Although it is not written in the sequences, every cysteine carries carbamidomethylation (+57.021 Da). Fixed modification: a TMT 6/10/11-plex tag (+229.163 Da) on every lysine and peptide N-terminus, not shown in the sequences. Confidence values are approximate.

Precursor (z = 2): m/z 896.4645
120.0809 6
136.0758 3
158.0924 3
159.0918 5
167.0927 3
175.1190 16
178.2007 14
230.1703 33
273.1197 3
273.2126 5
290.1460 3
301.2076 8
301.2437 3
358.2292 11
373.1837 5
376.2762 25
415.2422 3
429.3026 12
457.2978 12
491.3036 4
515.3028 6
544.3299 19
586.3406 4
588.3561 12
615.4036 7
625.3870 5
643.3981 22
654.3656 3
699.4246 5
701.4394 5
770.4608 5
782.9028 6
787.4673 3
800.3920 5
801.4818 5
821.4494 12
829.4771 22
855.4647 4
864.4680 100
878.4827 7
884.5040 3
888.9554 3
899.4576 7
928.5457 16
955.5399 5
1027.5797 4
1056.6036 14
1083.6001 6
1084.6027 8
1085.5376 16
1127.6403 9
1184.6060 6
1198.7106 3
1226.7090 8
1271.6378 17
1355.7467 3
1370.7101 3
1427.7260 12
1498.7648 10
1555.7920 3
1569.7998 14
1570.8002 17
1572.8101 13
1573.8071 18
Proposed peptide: AGVSVWVQAVEM(ox)DR (99%)
Modified residues: oxidation on M12 | Bond coverage: 13 of 13 | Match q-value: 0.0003 | Source protein: START domain-containing protein 10 (Stard10, Q9JMD3) | Neutral mass: 1790.914 Da | Order not fixed by the main ion series: none
Peak assignments:
120.0809 6 ?
136.0758 3 ?
158.0924 3 y_1-NH3
159.0918 5 Imm-W
167.0927 3 ?
175.1190 16 y_1
178.2007 14 ?
230.1703 33 cleaved tag
273.1197 3 y_2-NH3
273.2126 5 a_1
290.1460 3 y_2
301.2076 8 b_1
301.2437 3 ?
358.2292 11 b_2
373.1837 5 y_3-CH4SO
376.2762 25 ?
415.2422 3 ?
429.3026 12 a_3
457.2978 12 b_3
491.3036 4 ?
515.3028 6 ?
544.3299 19 b_4
586.3406 4 ?
588.3561 12 ?
615.4036 7 a_5
625.3870 5 b_5-H2O
643.3981 22 b_5
654.3656 3 ?
699.4246 5 ?
701.4394 5 ?
770.4608 5 ?
782.9028 6 ?
787.4673 3 ?
800.3920 5 y_7-CH4SO
801.4818 5 a_6
821.4494 12 ?
829.4771 22 b_6
855.4647 4 ?
864.4680 100 p-CH4SO²⁺
878.4827 7 ?
884.5040 3 ?
888.9554 3 ?
899.4576 7 y_8-CH4SO
928.5457 16 b_7
955.5399 5 ?
1027.5797 4 ?
1056.6036 14 b_8
1083.6001 6 ?
1084.6027 8 ?
1085.5376 16 y_9-CH4SO
1127.6403 9 b_9
1184.6060 6 y_10-CH4SO
1198.7106 3 a_10
1226.7090 8 b_10
1271.6378 17 y_11-CH4SO
1355.7467 3 b_11
1370.7101 3 y_12-CH4SO
1427.7260 12 y_13-CH4SO
1498.7648 10 ?
1555.7920 3 ?
1569.7998 14 ?
1570.8002 17 ?
1572.8101 13 ?
1573.8071 18 ?

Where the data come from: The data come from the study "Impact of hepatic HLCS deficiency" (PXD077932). The sample was prepared from Mus musculus. Conditions of this sample: run type: fraction series; material: liver; genotype: Hlcs floxed; time: 24 h fasted; tmt mix: eGFP-injected control and iCre-injected Hlcs liver knockout; fraction: 4. The proteins underwent trypsin digestion. MS instrument: Orbitrap Fusion Lumos | fragmentation: HCD.